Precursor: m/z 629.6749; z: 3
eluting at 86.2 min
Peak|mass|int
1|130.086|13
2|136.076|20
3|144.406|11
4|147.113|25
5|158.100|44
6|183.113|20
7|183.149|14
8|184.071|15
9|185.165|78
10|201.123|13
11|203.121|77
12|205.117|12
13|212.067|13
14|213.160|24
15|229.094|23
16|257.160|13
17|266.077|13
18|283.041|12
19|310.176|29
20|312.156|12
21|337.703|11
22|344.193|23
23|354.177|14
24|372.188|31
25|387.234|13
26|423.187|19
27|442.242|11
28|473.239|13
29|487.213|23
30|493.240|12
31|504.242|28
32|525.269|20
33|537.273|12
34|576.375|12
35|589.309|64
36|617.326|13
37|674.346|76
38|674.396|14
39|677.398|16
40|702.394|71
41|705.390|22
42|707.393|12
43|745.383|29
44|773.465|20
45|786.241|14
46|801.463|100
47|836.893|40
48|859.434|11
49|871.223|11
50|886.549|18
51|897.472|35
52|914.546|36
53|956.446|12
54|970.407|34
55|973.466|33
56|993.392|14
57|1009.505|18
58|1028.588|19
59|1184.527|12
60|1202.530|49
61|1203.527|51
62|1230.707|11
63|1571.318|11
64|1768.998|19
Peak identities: [(147.11, "y1 +K"), (504.24, "y4 +NNE"), (617.33, "y5 +I"), (674.35, "y6 +G"), (745.38, "y7 +A"), (859.43, "y8 +N"), (973.47, "y9 +N"), (589.31, "b5"), (702.39, "b6 +I"), (801.46, "b7 +V"), (914.55, "b8 +I"), (1028.59, "b9 +N"), (130.09, "y1-NH3"), (372.19, "y3-H2O"), (487.21, "y4-NH3"), (956.45, "y9-NH3"), (674.40, "a6"), (773.47, "a7"), (886.55, "a8"), (442.24, "GRLD internal")]
Candidate sequences:
- FGRLDIVINNAGINNEK (confidence 99%)
Theoretical neutral mass: 1886.0010 Da; Matched intensity: 40%; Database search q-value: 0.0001; Protein: 15-hydroxyprostaglandin dehydrogenase [NAD(+)] (hpgd, A0A671U0X7); Protein positions: 82-98; Precursor neutral mass: 1886.003 Da; Residues the ladder does not order: F1-D5, N14-E16

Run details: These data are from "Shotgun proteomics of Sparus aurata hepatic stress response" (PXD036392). Taxonomy: Sparus aurata. The sample: material: liver; trial: overcrowding; time: 54 days. Enzyme: trypsin. Instrument = Q Exactive.